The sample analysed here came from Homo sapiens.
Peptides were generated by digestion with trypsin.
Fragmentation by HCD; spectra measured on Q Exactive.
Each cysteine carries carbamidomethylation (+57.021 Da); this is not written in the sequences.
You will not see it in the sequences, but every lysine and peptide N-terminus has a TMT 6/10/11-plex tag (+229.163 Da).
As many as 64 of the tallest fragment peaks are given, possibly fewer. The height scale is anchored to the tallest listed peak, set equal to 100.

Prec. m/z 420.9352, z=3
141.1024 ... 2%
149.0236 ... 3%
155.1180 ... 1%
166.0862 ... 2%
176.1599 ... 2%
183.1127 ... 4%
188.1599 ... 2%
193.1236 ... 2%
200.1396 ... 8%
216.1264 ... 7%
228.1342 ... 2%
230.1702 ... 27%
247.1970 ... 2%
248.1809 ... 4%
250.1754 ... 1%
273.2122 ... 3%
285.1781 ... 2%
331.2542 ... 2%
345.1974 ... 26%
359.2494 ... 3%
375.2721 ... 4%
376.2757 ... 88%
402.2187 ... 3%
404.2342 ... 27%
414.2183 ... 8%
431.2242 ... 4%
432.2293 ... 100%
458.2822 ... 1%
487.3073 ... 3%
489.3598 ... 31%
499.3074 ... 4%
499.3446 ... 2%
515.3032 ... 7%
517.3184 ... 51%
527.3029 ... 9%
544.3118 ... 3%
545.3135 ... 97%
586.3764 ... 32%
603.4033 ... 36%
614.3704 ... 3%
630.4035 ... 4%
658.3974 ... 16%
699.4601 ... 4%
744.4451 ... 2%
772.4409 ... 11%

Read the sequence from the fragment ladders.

Taking the precursor at m/z 420.9352 with its charge of 3+, we get a neutral mass of 1259.784 Da.

y fragments, read from the C-terminus, starting with one water and one proton (19.018):
y1 376.2757: +357.2579 = K(+229.16)
y2 489.3598: +113.0841 = L/I
y3 603.4033: +114.0435 = N
Delta mass, final y ion to intact peptide (MH+): 657.39 = residues left unassigned

Reading from the N-terminal end, the b series starts at a proton (1.007):
b1 345.1974: +344.1901 = D with the terminal +229.16
b2 432.2293: +87.0319 = S
b3 545.3135: +113.0842 = L/I
b4 658.3974: +113.0839 = L/I
b5 772.4409: +114.0435 = N
Gap between the last b ion and the whole peptide (MH+, less water): 470.34 = possibly K(+229.16) + L/I (order not shown)

The matched peptide reads DSLINLK and has a calculated mass of 1259.785 Da. Note that the steps do not separate L from I.

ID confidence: 0.99
Labelled peaks:
* 376.2757 = y1
* 489.3598 = y2
* 603.4033 = y3
* 345.1974 = b1
* 432.2293 = b2
* 545.3135 = b3
* 658.3974 = b4
* 772.4409 = b5
* 359.2494 = y1-17
* 586.3764 = y3-17
* 699.4601 = y4-17
* 414.2183 = b2-18
* 527.3029 = b3-18
* 404.2342 = a2
* 517.3184 = a3
* 630.4035 = a4
* 744.4451 = a5
* 200.1396 = IN-28 internal
* 228.1342 = IN internal
* 230.1702 = tag ion